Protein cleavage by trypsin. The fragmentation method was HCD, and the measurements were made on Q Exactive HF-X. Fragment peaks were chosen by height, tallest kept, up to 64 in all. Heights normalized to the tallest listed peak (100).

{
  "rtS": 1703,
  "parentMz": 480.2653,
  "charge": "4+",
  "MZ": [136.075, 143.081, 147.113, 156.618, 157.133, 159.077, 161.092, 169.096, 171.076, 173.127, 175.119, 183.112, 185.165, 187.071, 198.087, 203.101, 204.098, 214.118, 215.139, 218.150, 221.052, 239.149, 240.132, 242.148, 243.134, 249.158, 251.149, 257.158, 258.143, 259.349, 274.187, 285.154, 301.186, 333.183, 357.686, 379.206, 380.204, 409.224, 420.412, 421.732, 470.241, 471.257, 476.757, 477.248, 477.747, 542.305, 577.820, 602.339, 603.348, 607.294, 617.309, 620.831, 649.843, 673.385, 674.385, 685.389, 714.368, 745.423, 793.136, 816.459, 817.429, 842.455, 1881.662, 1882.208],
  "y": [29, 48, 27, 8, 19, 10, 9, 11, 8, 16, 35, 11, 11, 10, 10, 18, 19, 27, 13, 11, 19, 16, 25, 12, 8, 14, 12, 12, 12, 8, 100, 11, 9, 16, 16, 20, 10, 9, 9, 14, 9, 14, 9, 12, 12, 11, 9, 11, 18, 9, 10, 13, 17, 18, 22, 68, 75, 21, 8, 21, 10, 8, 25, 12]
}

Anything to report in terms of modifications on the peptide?
No, nothing to report.

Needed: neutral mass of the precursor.
It comes to 1917.032 Da, via (m/z − 1.00728) × 4.

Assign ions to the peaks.
175.119 y_1 +R, 333.183 y_3 +AS, 470.241 y_4 +H, 617.309 y_5 +F, 714.368 y_6 +P, 357.686 y_6++, 842.455 y_7 +K, 421.732 y_7++, 542.305 y_9++ +LQ, 577.820 y_10++ +A, 649.843 y_12++ +GS, 242.148 b_2 +LQ, 379.206 b_3 +H, 476.757 y_8-H2O++, 477.248 y_8-NH3++, 602.339 b_5-H2O, 817.429 b_8-H2O, 409.224 b_8-H2O++, 477.747 y_8-NH3++ M+1

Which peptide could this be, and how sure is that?
LQHLQGSALQKPFHASR, probability 0.99

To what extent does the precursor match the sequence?
That is an error of -0.6 ppm, since the calculated m/z is 480.2656.

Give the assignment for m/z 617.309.
The peak at m/z 617.309 is assigned to y_5, which represents the last 5 residues (FHASR), charge 1+.